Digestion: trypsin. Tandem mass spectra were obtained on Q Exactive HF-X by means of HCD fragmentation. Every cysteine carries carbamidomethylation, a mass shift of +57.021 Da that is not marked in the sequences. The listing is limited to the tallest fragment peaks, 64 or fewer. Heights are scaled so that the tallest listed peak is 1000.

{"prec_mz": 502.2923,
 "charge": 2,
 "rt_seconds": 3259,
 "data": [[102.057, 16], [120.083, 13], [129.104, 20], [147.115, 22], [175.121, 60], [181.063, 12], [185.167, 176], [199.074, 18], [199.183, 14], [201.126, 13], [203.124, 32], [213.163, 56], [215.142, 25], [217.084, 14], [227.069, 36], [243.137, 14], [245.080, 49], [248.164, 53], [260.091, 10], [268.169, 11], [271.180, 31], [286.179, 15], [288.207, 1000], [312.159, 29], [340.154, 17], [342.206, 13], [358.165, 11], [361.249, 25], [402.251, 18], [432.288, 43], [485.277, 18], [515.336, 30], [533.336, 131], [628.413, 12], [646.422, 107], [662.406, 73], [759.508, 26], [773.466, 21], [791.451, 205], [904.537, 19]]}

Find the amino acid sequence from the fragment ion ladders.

The 2+ precursor at m/z 502.2923 corresponds to a neutral mass of 1002.570 Da.

y series read C-terminus first; origin at water plus a proton (19.018):
y1 147.115: +128.097 = K
y2 248.164: +101.049 = T
y3 361.249: +113.085 = L/I
y4 432.288: +71.039 = A
y5 533.336: +101.048 = T
y6 646.422: +113.086 = L/I
y7 759.508: +113.086 = L/I
What is left from the last y ion to MH+: 244.07 = a gap consistent with D + E, or M(+15.99) + P

Series: b; read from: N-terminus; start: a proton (1.007):
b2 245.080: +244.073 = a gap consistent with D + E, or M(+15.99) + P
b3 358.165: +113.085 = L/I

These steps get as far as [gap 244.073]LLTALTK, leaving the gaps open. Each L may be isoleucine.

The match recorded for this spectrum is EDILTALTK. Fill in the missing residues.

244.073 Da is ED, whose residues add up to 244.070.
The peptide's calculated mass is 1002.560 Da.

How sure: very strong
Fragment ions: 533.336 (y(5)); 646.422 (y(6)); 248.164 (y(2)); 245.080 (b(2)); 432.288 (y(4)); 227.069 (b(2)-H2O); 759.508 (y(7)); 361.249 (y(3)); 147.115 (y(1)); 129.104 (y(1)-H2O); 340.154 (b(3)-H2O); 102.057 (a(1)); 286.179 (int(LTA)); 217.084 (a(2)); 342.206 (int(DIL)); 628.413 (y(6)-H2O); 358.165 (b(3)); 268.169 (int(LTA-H2O))